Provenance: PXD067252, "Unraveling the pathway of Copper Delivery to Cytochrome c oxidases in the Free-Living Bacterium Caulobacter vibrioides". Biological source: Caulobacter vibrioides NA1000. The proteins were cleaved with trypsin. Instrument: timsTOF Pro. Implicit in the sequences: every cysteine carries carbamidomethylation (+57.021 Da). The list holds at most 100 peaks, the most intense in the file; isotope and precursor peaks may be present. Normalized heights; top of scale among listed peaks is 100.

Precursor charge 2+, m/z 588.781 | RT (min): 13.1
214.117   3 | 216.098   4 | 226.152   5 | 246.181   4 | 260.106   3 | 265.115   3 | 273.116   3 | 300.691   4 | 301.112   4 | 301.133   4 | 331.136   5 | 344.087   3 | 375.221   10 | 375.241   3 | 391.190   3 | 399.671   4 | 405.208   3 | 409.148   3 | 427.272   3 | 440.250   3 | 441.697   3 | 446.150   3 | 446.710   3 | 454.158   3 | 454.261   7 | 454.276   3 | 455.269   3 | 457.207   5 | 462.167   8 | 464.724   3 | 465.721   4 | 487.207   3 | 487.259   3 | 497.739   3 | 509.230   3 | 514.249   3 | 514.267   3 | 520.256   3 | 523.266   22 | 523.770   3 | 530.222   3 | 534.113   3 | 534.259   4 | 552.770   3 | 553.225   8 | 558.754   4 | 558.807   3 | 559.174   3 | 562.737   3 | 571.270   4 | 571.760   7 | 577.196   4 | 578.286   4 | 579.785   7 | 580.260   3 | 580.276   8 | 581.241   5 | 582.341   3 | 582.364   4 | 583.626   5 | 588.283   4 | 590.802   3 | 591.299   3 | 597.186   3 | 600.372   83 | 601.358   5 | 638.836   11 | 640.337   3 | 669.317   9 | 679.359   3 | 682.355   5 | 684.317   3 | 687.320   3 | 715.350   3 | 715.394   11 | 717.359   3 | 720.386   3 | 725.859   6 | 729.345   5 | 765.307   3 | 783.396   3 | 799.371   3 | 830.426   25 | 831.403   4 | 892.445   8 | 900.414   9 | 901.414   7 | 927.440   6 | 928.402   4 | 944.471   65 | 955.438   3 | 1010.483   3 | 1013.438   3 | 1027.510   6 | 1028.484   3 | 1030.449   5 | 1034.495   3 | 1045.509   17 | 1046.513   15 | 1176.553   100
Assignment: MTNDDPKVEK
Confidence: 99%
Molecular formula: C48H81N13O19S
Monoisotopic mass: 1175.5492 Da
Cleavages seen: 7 of 9
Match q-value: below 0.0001
From protein: Disulfide bond formation protein B (CCNA_02279, A0A0H3CBN9)
Location: 1-10
Taxon: Caulobacter vibrioides
Precursor neutral mass: 1175.547 Da
Residues the ladder does not order: P6-K7, V8-E9
Marked peaks: 216.098 -> internal-TN | 300.691 -> y(5)++ | 375.221 -> y(3) | 440.250 -> internal-DPKV | 446.150 -> internal-TNDD | 462.167 -> b(4) | 514.249 -> y(9)-H2O++ | 523.266 -> y(9)++ | 523.770 -> y(9)++ iso1 | 559.174 -> b(5)-H2O | 577.196 -> b(5) | 579.785 -> parent-H2O++ | 580.276 -> parent-NH3++ | 582.364 -> y(5)-H2O | 600.372 -> y(5) | 715.394 -> y(6) | 830.426 -> y(7) | 927.440 -> y(8)-NH3 | 944.471 -> y(8) | 1013.438 -> b(9)-NH3 | 1027.510 -> y(9)-H2O | 1028.484 -> y(9)-NH3 | 1030.449 -> b(9) | 1045.509 -> y(9) | 1046.513 -> y(9) iso1 | 1176.553 -> parent